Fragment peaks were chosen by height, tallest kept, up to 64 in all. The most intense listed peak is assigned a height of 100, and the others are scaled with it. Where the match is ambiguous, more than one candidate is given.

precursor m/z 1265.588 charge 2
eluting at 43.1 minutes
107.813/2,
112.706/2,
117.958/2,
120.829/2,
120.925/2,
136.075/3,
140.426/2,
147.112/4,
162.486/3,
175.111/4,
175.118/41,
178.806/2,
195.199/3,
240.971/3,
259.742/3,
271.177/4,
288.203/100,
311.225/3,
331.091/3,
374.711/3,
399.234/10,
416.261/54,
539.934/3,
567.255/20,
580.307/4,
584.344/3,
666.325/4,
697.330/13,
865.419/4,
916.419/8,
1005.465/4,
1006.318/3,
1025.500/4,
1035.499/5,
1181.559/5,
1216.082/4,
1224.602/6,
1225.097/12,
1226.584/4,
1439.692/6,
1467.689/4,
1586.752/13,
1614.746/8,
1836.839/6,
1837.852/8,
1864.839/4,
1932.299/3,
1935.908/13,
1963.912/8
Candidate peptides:
1. YFTERPASTQQSAFSYVC[Trioxidation]QLR (probable)
Mods: trioxidation on C18
Calculated mass: 2529.1594 Da
Matched intensity: 71%
Bonds covered: 10 of 20
Precursor neutral mass: 2529.161 Da
Fragment assignments: 136.075 (imm Y) | 175.118 (y1) | 271.177 (y2-NH3) | 288.203 (y2) | 399.234 (y3-NH3) | 416.261 (y3) | 567.255 (y4) | 666.325 (y5) | 697.330 (b5) | 865.419 (b7) | 916.419 (y7) | 1181.559 (b10) | 1439.692 (a13) | 1467.689 (b13) | 1586.752 (a14) | 1614.746 (b14) | 1864.839 (b16) | 1963.912 (b17)

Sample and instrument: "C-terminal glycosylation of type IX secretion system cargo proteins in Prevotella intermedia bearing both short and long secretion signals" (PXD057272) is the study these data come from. Sampled organism(s): Prevotella intermedia ATCC 25611 = DSM 20706. Conditions of this sample: strain: ATCC 25611; medium: brain-heart infusion and tryptic soy broth with hemin, vitamin K and cysteine; time: 24 h growth. The digest was prepared with trypsin. Mass spectrometer: Orbitrap Fusion Lumos.